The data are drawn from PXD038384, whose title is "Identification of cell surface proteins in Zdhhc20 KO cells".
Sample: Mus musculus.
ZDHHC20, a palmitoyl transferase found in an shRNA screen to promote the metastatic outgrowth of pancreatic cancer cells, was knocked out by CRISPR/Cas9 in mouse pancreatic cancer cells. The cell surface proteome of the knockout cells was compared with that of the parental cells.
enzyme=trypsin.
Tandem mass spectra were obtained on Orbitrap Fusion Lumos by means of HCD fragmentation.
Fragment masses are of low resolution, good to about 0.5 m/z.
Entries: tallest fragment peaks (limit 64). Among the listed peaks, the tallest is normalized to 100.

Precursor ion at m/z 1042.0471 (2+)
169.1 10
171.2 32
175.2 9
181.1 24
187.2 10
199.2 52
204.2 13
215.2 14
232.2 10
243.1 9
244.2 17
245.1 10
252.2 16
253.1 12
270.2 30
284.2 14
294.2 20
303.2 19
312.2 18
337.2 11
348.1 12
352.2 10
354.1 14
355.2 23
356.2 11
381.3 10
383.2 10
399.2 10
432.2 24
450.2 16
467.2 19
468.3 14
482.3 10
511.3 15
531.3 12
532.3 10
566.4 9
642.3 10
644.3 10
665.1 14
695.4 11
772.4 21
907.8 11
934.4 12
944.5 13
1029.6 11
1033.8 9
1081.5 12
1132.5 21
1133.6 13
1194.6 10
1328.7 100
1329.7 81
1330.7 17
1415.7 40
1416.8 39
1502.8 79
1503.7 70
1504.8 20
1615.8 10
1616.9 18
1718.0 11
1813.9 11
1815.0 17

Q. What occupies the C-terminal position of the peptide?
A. R, arginine.

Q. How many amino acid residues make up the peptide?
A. 20 amino acid residues.

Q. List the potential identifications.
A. VVAPTISSPVCQEQLVEAGR
Reliability: confident
Could also be: none in contention

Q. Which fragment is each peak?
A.
171.2  a(2)
175.2  y(1)
181.1  b(2)-18
199.2  b(2)
215.2  y(2)-17
232.2  y(2)
252.2  b(3)-18
270.2  b(3)
303.2  y(3)
432.2  y(4)
450.2  b(5)-18
468.3  b(5)
531.3  y(5)
644.3  y(6)
665.1  y(12)^2
772.4  y(7)
1029.6  y(9)
1132.5  y(10)
1133.6  y(10)+i
1328.7  y(12)
1329.7  y(12)+i
1415.7  y(13)
1416.8  y(13)+i
1502.8  y(14)
1503.7  y(14)+i
1615.8  y(15)
1813.9  y(17)

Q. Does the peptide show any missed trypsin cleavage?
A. None present.

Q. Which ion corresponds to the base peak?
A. The ion y(12) accounts for m/z 1328.7: the last 12 residues (PVCQEQLVEAGR), charge 1+.

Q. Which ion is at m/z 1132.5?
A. m/z: 1132.5 | Ion: y(10) | Description: the last 10 residues (CQEQLVEAGR), charge 1+

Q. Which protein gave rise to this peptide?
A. Talin-1 (Tln1, P26039), residues 722 to 741.